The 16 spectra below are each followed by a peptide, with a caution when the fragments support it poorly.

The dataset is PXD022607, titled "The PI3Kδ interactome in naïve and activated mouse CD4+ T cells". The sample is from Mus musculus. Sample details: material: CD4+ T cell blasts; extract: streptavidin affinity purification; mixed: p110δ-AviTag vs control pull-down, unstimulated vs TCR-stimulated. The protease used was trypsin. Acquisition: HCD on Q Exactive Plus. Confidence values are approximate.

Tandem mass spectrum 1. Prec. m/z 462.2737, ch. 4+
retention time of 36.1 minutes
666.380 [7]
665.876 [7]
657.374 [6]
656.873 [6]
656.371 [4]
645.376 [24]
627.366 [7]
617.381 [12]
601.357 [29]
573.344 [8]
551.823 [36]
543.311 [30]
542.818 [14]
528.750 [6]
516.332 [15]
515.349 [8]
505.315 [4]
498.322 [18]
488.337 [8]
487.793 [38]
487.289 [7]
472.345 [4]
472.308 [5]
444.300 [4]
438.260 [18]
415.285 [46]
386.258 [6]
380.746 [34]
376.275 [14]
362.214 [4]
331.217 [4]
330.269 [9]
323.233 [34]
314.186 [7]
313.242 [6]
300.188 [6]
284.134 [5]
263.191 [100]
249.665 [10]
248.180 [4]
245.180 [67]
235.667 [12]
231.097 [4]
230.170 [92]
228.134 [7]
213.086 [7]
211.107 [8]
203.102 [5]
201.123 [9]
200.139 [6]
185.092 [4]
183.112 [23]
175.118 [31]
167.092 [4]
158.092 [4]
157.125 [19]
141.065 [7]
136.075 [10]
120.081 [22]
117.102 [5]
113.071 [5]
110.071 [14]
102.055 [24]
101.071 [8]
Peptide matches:
* K[TMT6plex]GTEVQVDDIK[TMT6plex]R (confident)
Matched peaks: whole tag 230.170; b2 415.285; y6++ 487.793; y7++ 551.823; y3++ 323.233; y4++ 380.746; y1 175.118; y7-NH3++ 543.311; y8++ 601.357; b4 645.376; imm(E) 102.055; b3-H2O 498.322; y5++ 438.260; b3 516.332; y7-H2O++ 542.818; a4 617.381; b3-H2O++ 249.665; a1 330.269; a3 488.337; imm(Q) 101.071; y2-NH3 515.349; y9++ isotope 666.380; TE-H2O internal 213.086; b4-H2O++ 314.186; b4-H2O 627.366; VQ internal 228.134; y9++ 665.876; y9-H2O++ isotope 657.374; VQ-CO internal 200.139; y9-H2O++ 656.873; TE-CO internal 203.102; y1-NH3 158.092; TE internal 231.097

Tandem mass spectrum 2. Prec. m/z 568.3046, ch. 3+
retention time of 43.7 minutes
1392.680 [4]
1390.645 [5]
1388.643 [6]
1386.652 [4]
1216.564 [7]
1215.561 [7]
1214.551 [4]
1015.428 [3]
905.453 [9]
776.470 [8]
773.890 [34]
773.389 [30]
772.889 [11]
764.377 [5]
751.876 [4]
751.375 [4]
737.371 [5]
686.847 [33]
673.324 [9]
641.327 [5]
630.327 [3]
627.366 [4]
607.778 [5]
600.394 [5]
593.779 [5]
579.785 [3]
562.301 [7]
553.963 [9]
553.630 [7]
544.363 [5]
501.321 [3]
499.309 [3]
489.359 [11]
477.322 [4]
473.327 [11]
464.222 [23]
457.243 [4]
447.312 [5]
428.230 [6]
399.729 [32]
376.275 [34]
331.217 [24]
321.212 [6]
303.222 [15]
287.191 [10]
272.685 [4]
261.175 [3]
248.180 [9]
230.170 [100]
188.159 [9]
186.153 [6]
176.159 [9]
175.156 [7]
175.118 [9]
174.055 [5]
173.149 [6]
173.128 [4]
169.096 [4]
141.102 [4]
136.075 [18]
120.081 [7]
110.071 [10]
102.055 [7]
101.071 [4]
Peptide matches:
* [TMT6plex]-TPAQYDASELK[TMT6plex], carrying a sodium ion in place of a proton (+21.982 Da) at an undetermined site (probable)
Matched peaks: whole tag 230.170; y1 376.275; y10++ 686.847; b1 331.217; imm(Y) 136.075; a1 303.222; y2 489.359; y5 776.470; imm(E) 102.055; precursor-H2O+++ 562.301; y3-H2O 600.394; imm(Q) 101.071; b4 627.366; y6++ 457.243; b9 1214.551; b3 499.309

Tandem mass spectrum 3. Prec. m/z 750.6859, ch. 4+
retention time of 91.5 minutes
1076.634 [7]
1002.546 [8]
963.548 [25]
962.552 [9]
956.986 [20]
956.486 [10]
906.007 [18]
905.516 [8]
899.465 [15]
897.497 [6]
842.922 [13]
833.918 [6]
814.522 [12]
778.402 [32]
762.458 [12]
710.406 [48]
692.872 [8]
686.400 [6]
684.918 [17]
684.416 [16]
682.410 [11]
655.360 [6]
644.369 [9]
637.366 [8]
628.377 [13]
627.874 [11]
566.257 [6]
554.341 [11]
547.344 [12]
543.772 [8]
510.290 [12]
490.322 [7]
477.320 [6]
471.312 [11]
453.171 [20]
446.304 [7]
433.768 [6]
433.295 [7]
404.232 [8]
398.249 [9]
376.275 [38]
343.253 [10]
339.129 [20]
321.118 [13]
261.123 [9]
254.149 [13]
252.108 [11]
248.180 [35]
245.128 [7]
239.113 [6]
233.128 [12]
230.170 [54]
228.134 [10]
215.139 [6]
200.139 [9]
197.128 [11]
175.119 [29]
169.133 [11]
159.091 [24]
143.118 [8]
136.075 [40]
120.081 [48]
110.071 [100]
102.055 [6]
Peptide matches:
* [TMT6plex]-IFGYPVGIIGNN[Deamidated]GVLFSESAK[TMT6plex]K[TMT6plex] isolated at M+1 (likely)
* [TMT6plex]-IFGYPVGIIGN[Deamidated]NGVLFSESAK[TMT6plex]K[TMT6plex] isolated at M+1 (unlikely)
* [TMT6plex]-IFGYPVGIIGNNGVLFSESAK[TMT6plex]K[TMT6plex] isolated at M+2 (unlikely)
Deamidation and a 13C precursor both add about 1 Da.
Matched peaks under the best match: whole tag 230.170; imm(F) 120.081; b4 710.406; imm(Y) 136.075; y1 376.275; b7 963.548; y8++ isotope 684.918; y8++ 684.416; PVG internal 254.149; y7++ isotope 628.377; b3 547.344; y10++ 762.458; y7++ 627.874; a4 682.410; y6++ 554.341; b1 343.253; b8 1076.634; b2 490.322; y4++ 446.304; imm(E) 102.055

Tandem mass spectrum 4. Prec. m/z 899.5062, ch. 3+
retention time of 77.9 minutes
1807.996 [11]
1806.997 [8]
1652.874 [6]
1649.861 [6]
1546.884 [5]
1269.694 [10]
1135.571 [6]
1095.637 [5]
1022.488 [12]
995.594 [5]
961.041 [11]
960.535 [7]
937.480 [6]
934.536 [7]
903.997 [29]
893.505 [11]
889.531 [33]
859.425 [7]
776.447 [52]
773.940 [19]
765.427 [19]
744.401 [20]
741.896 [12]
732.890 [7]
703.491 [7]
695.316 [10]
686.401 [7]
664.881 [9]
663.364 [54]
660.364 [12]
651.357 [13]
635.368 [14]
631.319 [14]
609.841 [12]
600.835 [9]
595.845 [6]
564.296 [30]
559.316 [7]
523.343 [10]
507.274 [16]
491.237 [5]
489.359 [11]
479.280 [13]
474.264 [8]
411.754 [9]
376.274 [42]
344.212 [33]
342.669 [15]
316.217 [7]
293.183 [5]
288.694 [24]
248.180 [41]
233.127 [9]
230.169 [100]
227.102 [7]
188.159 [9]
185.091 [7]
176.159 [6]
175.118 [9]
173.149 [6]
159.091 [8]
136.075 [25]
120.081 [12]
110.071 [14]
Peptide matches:
* [TMT6plex]-NYGVIIPYPPSNRYETLLK[TMT6plex] isolated at M+1 (confident)
Matched peaks: whole tag 230.169; b4 663.364; b5 776.447; y1 376.274; b1 344.212; b6 889.531; b3 564.296; y13++ 903.997; imm(Y) 136.075; y11++ 773.940; y11-NH3++ 765.427; b2 507.274; a4 635.368; a2 479.280; y2 489.359; y13 isotope 1807.996; y14++ isotope 961.041; precursor-NH3+++ 893.505; y13 1806.997; y4 703.491; PS internal 185.091; a1 316.217; y14++ 960.535; y6 995.594; y11 1546.884

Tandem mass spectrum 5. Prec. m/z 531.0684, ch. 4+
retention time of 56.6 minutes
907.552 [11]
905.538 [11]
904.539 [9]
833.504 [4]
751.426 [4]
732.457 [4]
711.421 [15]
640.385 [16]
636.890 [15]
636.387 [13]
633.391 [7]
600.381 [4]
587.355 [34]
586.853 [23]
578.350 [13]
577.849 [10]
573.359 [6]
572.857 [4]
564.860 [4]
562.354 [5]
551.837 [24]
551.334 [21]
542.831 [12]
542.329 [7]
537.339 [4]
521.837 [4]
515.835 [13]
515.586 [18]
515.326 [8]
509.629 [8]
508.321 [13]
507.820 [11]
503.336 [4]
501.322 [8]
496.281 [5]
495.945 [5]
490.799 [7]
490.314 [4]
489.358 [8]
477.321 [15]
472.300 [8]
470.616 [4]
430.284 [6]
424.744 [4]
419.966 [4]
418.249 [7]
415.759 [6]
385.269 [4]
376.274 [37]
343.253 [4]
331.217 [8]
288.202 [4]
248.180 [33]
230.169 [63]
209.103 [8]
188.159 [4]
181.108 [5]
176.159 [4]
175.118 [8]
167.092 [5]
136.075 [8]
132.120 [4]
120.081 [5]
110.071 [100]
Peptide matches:
* [TMT6plex]-K[TMT6plex]GGELASAVHAYTK[TMT6plex] isolated at M+2 (confident)
Matched peaks: imm(H) 110.071; whole tag 230.169; y1 376.274; b8++ isotope 587.355; b7++ isotope 551.837; b8++ 586.853; b7++ 551.334; y3 640.385; y4 711.421; b9++ isotope 636.890; y2 477.321; b8-H2O++ isotope 578.350; b9++ 636.387; b6++ isotope 508.321; b7-H2O++ isotope 542.831; b6++ 507.820; b8-H2O++ 577.849; imm(Y) 136.075; b5++ 472.300; HA internal 209.103; b7-H2O++ 542.329; b4++ 415.759; HA-CO internal 181.108; y5++ 424.744

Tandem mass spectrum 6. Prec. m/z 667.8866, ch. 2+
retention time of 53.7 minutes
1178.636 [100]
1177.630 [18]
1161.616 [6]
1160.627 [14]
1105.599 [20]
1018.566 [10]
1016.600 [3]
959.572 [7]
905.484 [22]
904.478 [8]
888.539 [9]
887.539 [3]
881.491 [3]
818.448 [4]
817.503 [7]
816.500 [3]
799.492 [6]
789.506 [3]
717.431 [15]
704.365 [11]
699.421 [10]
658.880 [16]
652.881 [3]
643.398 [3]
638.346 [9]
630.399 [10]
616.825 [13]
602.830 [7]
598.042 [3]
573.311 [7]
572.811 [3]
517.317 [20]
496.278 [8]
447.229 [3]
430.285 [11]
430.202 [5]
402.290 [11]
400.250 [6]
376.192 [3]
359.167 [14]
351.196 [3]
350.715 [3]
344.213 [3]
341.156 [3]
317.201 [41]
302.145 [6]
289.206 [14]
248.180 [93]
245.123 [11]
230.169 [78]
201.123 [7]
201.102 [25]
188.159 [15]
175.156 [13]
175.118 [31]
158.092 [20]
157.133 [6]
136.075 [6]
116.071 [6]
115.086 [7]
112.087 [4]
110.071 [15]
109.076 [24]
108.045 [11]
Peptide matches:
* [TMT6plex]-SISISVAAGGSR isolated at M+1 (confident)
Matched peaks: whole tag 230.169; b1 317.201; y1 175.118; y10 isotope 905.484; y1-NH3 158.092; b3 517.317; b5 717.431; a1 289.206; y4-NH3 359.167; a2 402.290; y2-NH3 245.123; b2 430.285; y8 704.365; b5-H2O 699.421; b4 630.399; b7 isotope 888.539; y10 904.478; b6 isotope 817.503; y3-NH3 302.145; y5-NH3 430.202; imm(R-NH3) 112.087; b6 816.500; b7 887.539; y5 447.229; y4 376.192

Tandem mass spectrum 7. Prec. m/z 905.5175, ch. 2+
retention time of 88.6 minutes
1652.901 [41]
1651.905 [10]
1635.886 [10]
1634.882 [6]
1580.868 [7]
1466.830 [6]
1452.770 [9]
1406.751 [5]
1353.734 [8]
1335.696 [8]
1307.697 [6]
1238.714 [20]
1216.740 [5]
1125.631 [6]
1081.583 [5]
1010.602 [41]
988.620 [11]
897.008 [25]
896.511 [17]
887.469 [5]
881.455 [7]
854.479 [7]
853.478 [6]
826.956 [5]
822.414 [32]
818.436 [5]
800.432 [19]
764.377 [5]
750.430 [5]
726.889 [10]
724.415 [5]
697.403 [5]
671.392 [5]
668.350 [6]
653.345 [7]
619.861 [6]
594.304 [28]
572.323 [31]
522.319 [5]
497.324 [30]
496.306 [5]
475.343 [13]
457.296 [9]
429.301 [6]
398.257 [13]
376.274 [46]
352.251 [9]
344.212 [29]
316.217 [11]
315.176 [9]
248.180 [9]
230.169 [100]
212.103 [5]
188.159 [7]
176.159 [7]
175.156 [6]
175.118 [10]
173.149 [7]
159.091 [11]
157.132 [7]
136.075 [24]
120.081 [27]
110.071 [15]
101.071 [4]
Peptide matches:
* [TMT6plex]-NLDLDSIIAEVK[TMT6plex] + a sodium ion in place of a proton (+21.982 Da) (site open) (probable)
Matched peaks: whole tag 230.169; y1 376.274; y7 1010.602; b3 572.323; b1 344.212; precursor-NH3++ 897.008; y9 1238.714; b5 800.432; precursor-H2O++ 896.511; y2 475.343; a1 316.217; b2 457.296; b10 1335.696; y10 1353.734; a10 1307.697; y9++ 619.861; y8 1125.631; a2 429.301; y11 1466.830; y4 697.403; b6 887.469

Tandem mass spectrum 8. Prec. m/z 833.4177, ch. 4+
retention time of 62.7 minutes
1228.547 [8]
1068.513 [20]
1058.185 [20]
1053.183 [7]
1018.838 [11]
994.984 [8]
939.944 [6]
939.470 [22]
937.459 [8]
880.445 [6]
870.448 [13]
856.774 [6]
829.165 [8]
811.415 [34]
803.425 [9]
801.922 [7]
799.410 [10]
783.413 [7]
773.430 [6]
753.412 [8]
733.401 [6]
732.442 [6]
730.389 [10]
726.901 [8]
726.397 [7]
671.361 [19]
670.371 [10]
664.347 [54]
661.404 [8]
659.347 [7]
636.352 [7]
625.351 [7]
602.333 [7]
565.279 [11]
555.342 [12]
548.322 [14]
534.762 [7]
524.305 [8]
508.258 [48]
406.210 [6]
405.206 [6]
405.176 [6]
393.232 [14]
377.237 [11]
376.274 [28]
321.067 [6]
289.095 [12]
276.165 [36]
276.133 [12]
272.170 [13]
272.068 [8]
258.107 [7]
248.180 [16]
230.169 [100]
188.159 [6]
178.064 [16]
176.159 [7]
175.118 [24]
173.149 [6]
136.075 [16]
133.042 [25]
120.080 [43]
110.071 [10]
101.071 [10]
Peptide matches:
* [TMT6plex]-FFTQPEK[TMT6plex]DFC[Carbamidomethyl]N[Deamidated]DK[TMT6plex]SYISEETR isolated at M+1 (probable)
Matched peaks: whole tag 230.169; imm(F) 120.080; y2 276.165; imm(C(cam)) 133.042; y1 175.118; y9++ 671.361; imm(Y) 136.075; b19+++ 1018.838; b1 377.237; imm(Q) 101.071; b4 753.412; b2 524.305; b11++ 937.459; b8++ isotope 726.901; b8++ 726.397; EK[TMT6plex]D internal 602.333; b3 625.351; y3 405.206; y13++ 939.944

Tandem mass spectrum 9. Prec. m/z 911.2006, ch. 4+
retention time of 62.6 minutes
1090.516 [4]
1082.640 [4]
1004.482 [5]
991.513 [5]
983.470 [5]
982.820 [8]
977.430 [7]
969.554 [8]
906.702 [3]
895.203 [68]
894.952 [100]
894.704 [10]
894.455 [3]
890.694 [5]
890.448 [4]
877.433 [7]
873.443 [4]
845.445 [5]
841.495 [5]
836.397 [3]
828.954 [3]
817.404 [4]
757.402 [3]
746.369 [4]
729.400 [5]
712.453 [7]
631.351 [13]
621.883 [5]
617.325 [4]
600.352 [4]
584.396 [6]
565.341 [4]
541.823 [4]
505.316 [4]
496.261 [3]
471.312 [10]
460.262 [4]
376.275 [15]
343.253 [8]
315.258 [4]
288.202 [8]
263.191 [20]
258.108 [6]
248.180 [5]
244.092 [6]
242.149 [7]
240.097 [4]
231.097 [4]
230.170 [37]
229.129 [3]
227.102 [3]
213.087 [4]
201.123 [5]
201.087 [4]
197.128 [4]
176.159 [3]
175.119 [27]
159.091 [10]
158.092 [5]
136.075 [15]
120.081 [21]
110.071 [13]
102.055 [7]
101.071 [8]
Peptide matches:
* [TMT6plex]-LQEEM[Oxidation]LQREEAESTLQSFRQDVDNASLAR isolated at M+3 (likely)
Matched peaks: precursor-CH4SO++++ 2nd isotope 894.952; precursor-CH4SO++++ 3rd isotope 895.203; whole tag 230.170; y1 175.119; imm(F) 120.081; y6 631.351; b2 471.312; precursor-CH4SO++++ isotope 894.704; imm(Q) 101.071; b1 343.253; imm(E) 102.055; y1-NH3 158.092; y8 845.445; b4 729.400; a1 315.258; b3 600.352; precursor-CH4SO++++ 894.455; y2-NH3 229.129

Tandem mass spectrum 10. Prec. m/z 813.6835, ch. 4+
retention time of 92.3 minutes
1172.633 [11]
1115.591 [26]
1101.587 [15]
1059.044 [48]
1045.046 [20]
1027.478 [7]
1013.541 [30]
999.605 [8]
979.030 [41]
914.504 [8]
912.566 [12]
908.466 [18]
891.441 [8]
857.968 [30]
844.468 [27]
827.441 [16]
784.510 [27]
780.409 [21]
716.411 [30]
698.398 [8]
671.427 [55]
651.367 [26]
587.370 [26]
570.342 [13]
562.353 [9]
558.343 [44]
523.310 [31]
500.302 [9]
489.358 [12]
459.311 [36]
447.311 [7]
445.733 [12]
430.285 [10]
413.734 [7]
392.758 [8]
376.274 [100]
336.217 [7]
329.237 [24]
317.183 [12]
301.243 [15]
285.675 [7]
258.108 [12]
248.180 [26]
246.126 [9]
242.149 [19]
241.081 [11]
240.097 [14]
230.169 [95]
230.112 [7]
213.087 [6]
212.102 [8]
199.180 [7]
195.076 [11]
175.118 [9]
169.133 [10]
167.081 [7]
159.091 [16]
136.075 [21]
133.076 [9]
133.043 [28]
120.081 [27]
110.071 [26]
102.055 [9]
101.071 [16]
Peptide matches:
* [TMT6plex]-VTQILQSPAFREDLEC[Carbamidomethyl]LIQEQM[Oxidation]K[TMT6plex] isolated at M+1 (confident)
Matched peaks: y1 376.274; whole tag 230.169; b4 671.427; b16++ 1059.044; b3 558.343; b15++ 979.030; y2-CH4SO 459.311; y2 523.310; y4-CH4SO 716.411; b13++ 857.968; imm(C(cam)) 133.043; y5-CH4SO 844.468; imm(F) 120.081; b5 784.510; y3 651.367; b17++ 1115.591; y3-CH4SO 587.370; b1 329.237; y4 780.409; QI internal 242.149; y5 908.466; imm(Q) 101.071; a1 301.243; QE-H2O internal 240.097; b6 912.566; y5-H2O++ 445.733; QE internal 258.108; b2 430.285; imm(E) 102.055; b14++ 914.504; b7 999.605; TQ-H2O internal 212.102; y5-NH3 891.441; TQ internal 230.112

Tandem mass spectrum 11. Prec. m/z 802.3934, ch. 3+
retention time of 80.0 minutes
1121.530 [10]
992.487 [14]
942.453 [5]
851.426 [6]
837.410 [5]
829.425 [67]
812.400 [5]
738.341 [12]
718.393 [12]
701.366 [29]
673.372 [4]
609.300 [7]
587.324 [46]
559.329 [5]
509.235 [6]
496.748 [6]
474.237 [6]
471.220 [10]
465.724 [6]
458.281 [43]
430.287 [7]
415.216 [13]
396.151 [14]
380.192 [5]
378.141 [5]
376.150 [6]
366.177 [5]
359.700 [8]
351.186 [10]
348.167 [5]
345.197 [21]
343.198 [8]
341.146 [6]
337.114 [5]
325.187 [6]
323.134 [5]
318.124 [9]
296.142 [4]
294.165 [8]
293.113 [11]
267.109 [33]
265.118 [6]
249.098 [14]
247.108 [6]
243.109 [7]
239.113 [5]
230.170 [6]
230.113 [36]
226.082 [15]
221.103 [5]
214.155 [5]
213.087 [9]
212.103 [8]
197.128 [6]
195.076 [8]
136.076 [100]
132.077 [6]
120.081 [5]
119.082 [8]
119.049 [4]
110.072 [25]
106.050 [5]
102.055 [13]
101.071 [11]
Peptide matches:
* [TMT6plex]-DIENQYETQITQIEHEVS (confident)
Matched peaks: imm(Y) 136.076; b5 829.425; b3 587.324; b2 458.281; TQ internal 230.113; EH internal 267.109; b4 701.366; imm(H) 110.072; b1 345.197; EHE internal 396.151; b6 992.487; EH-H2O internal 249.098; imm(E) 102.055; imm(Q) 101.071; YE internal 293.113; b7 1121.530; y4 471.220; TQI internal 343.198; TQ-H2O internal 212.103; NQ internal 243.109; a2 430.287; IEHE internal 509.235; whole tag 230.170; TQI-H2O internal 325.187; YE-CO internal 265.118; y6-H2O++ 348.167; a3 559.329; EH-CO internal 239.113; HEV internal 366.177; IEH internal 380.192; EHE-H2O internal 378.141; y8 942.453; y1 106.050; b5-NH3 812.400; a4 673.372

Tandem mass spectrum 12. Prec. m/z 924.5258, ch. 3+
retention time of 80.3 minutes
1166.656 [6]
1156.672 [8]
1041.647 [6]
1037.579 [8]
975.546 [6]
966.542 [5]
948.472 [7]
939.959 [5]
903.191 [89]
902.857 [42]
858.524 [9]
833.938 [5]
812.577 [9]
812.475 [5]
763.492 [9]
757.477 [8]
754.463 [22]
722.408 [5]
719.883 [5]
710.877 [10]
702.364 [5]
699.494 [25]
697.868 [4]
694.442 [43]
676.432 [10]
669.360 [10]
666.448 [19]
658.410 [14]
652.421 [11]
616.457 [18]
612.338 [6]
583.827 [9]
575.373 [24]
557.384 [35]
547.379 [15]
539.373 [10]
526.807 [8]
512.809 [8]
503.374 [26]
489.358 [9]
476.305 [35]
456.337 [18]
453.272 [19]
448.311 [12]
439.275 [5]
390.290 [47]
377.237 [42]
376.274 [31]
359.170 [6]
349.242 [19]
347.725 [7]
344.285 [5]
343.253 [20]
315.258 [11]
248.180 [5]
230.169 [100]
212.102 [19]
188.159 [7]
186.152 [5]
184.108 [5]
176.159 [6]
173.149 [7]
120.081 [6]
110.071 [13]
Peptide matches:
* [TMT6plex]-FVVM[Oxidation]VTPEDLK[TMT6plex]ANAEYIK[TMT6plex] isolated at M+1 (confident)
Matched peaks: whole tag 230.169; precursor-CH4SO+++ isotope 903.191; precursor-CH4SO+++ 902.857; b1 377.237; b2 476.305; y1 376.274; b3 575.373; y9++ 754.463; a1 349.242; a3 547.379; b4-CH4SO 658.410; a2 448.311; y3 652.421; y2 489.358; b6-CH4SO 858.524; y7 1037.579; b5-CH4SO 757.477; y13++ 975.546; imm(F) 120.081; b4 722.408; y6 966.542

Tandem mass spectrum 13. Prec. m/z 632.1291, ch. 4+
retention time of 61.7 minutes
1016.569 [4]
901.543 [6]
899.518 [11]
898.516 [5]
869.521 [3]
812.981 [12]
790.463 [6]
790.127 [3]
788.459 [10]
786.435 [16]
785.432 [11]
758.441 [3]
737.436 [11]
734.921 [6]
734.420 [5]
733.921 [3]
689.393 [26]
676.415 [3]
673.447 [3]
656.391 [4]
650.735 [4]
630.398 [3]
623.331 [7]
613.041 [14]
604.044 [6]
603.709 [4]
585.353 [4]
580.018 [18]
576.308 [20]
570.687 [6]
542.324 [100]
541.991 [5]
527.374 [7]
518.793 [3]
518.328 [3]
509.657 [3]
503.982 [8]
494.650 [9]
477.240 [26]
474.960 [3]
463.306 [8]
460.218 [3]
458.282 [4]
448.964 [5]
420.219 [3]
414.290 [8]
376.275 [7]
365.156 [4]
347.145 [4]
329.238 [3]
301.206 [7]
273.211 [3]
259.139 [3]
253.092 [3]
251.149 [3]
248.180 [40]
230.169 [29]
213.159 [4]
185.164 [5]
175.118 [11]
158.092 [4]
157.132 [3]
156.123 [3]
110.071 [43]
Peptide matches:
* [TMT6plex]-M[Oxidation]D[Dehydrated]K[TMT6plex]AK[TMT6plex]IHDIVLVGGSTR (probable)
Matched peaks: b8+++ 542.324; imm(H) 110.071; whole tag 230.169; y5 477.240; y7 689.393; y6 576.308; b9+++ 580.018; b10+++ 613.041; b8++ 812.981; y1 175.118; y8 788.459; b7+++ 503.982; y9 901.543; y13+++ 541.991; IV-CO internal 185.164; b11+++ 650.735; IV internal 213.159; b6+++ 458.282; y10 1016.569; y1-NH3 158.092; b5++ 630.398; HD internal 253.092; y2-NH3 259.139; b9++ 869.521; IH internal 251.149; y5-NH3 460.218; y4 420.219

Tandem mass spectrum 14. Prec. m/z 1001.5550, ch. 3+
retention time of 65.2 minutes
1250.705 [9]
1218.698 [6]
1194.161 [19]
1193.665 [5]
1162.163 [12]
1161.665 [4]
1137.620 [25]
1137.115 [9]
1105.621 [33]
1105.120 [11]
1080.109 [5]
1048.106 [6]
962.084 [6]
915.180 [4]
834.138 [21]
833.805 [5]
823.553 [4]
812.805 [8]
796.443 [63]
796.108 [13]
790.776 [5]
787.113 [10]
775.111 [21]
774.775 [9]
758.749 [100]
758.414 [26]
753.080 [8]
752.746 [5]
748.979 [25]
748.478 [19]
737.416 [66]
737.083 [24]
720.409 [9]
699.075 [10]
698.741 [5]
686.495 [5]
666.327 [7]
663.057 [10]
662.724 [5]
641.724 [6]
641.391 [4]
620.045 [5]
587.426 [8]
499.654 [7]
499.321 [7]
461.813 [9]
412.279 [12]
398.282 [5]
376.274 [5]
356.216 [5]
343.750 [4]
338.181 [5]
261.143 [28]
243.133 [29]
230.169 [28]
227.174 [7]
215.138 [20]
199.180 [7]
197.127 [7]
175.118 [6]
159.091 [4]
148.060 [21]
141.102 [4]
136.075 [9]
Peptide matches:
* [TMT6plex]-K[TMT6plex]VHVTK[TMT6plex]DM[Oxidation]TLEGDDLILEIE isolated at M+1 (probable)
Matched peaks: y2-H2O 243.133; whole tag 230.169; y2 261.143; b7++ isotope 748.979; b14++ isotope 1137.620; y1 148.060; b15++ isotope 1194.161; b7++ 748.478; b3++ 412.279; b14++ 1137.115; b4++ 461.813; b1 587.426; b15++ 1193.665; b2 686.495; b3 823.553; b2++ 343.750

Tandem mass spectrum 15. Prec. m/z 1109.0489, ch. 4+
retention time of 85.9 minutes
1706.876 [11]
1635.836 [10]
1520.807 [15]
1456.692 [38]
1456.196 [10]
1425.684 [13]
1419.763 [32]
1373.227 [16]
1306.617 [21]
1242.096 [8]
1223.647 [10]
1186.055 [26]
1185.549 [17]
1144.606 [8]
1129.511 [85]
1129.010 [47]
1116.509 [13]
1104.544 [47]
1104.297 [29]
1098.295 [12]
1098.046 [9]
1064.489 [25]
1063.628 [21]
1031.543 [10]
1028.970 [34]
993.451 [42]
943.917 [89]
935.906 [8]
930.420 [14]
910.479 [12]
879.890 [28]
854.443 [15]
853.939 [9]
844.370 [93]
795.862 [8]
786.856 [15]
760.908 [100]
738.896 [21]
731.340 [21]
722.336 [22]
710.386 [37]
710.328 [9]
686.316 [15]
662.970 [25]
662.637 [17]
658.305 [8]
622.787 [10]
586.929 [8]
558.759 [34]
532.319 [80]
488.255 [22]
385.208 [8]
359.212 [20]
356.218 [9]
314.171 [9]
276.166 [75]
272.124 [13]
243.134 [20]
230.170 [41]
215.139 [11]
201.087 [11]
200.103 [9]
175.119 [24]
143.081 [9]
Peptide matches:
* [TMT6plex]-EEGGENRDQAQEDAQVAAEILEIADTPSGDK[TMT6plex]TSLETR isolated at M+2 (confident)
Matched peaks: y12++ 760.908; b13++ 844.370; b15++ 943.917; b19++ isotope 1129.511; y7++ 532.319; y2 276.166; b19++ 1129.010; precursor-NH3++++ isotope 1104.544; b16++ 993.451; whole tag 230.170; b25++ isotope 1456.692; y11++ 710.386; b8++ 558.759; b17++ 1028.970; y11 1419.763; precursor-NH3++++ 1104.297; b14++ 879.890; b20++ isotope 1186.055; b18++ 1064.489; y1 175.119; b11++ 722.336; b2 488.255; b22++ 1306.617; y7 1063.628; b5 731.340; EI internal 243.134; b1 359.212; b20++ 1185.549; b12++ 786.856; y14++ isotope 854.443; y12 1520.807; AAE internal 272.124; b8 1116.509; y15++ 910.479; AE internal 201.087; EI-CO internal 215.139; y14 1706.876; y13 1635.836; y17++ 1031.543; b9++ 622.787; b25++ 1456.196; y21++ 1223.647; EIL internal 356.218; y14++ 853.939; AA internal 143.081; QA internal 200.103; AEI internal 314.171; b10++ 658.305; b21++ 1242.096; AAEI internal 385.208

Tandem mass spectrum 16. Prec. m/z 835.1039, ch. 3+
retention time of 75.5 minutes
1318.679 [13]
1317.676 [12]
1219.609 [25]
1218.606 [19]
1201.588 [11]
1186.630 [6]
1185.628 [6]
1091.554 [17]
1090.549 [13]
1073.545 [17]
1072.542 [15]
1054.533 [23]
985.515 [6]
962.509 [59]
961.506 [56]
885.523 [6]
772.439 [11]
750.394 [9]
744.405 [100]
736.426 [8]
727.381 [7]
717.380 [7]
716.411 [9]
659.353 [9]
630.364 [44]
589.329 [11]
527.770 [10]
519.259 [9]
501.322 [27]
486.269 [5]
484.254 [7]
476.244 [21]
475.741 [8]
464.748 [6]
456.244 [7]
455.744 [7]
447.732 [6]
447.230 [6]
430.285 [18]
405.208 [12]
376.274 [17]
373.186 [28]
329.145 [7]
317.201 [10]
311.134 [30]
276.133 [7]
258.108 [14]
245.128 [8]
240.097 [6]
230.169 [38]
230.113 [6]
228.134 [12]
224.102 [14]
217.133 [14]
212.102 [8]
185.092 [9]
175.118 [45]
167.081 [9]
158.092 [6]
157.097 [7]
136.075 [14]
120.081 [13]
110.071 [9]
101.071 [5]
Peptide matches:
* [TMT6plex]-SLAENPSGSLVQEPFQLATER isolated at M+1 (confident)
Matched peaks: b5 744.405; y8 isotope 962.509; y8 961.506; y1 175.118; b4 630.364; whole tag 230.169; PFQ internal 373.186; b3 501.322; y10 isotope 1219.609; b9-H2O 1054.533; y4 476.244; y10 1218.606; b2 430.285; y9 isotope 1091.554; b9 isotope 1073.545; b9 1072.542; PF-CO internal 217.133; QE internal 258.108; y11 isotope 1318.679; y9 1090.549; imm(F) 120.081; VQ internal 228.134; y3 405.208; y11 1317.676; y10-NH3 1201.588; y5 589.329; b1 317.201; a5 716.411; PS internal 185.092; PS-H2O internal 167.081; y13-H2O++ 750.394; NP internal 212.102; PF internal 245.128; PS-CO internal 157.097; FQ internal 276.133; y6 717.380; PSGS internal 329.145; b5-NH3 727.381; b10 isotope 1186.630; QE-H2O internal 240.097; b8 985.515; b10 1185.628; y4-NH3++ 230.113; y1-NH3 158.092; PFQL internal 486.269; imm(Q) 101.071